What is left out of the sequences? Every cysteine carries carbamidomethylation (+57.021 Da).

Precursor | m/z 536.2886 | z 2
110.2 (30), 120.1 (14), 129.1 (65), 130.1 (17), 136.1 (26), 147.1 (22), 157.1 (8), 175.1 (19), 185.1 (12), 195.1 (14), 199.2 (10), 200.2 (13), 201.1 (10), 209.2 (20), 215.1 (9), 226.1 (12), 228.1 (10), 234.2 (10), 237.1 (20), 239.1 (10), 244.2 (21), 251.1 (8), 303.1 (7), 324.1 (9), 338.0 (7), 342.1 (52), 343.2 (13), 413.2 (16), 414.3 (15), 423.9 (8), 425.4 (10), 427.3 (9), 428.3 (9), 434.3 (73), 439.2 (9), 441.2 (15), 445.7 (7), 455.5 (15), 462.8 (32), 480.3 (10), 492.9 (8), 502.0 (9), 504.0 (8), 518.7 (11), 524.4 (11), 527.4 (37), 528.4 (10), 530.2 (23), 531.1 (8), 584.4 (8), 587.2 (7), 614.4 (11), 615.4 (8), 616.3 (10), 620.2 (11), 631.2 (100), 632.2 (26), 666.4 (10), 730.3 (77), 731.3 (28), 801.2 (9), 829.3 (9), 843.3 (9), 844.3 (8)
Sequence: FGHVTNQLR, very high, 99%
Modifications: none; Theoretical neutral mass: 1070.5621 Da; Precursor error: +0.5 ppm; Cleavages seen: 6 of 8; Protein match: Integrator complex subunit 7 (defl, Q9VT41); Position in protein: 709-717; Taxon: Drosophila melanogaster; Neutral mass: 1070.563 Da
Ions assigned: 175.1: y1 | 530.2: y4 | 631.2: y5 | 730.3: y6 | 434.3: y7++ | 462.8: y8++ | 342.1: b3 | 441.2: b4 | 324.1: b3-H2O | 413.2: a4 | 527.4: prec-H2O++ | 531.1: y4 isotope | 632.2: y5 isotope | 731.3: y6 isotope

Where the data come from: The study's record names Drosophila melanogaster and Homo sapiens. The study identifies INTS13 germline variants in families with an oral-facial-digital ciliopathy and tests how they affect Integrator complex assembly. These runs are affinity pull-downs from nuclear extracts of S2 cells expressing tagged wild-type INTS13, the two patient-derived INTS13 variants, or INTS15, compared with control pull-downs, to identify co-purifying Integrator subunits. Sample details: strain: S2. Digestion protease: trypsin. Instrument = Orbitrap Fusion. MS2 resolution: low (0.5 m/z tolerance).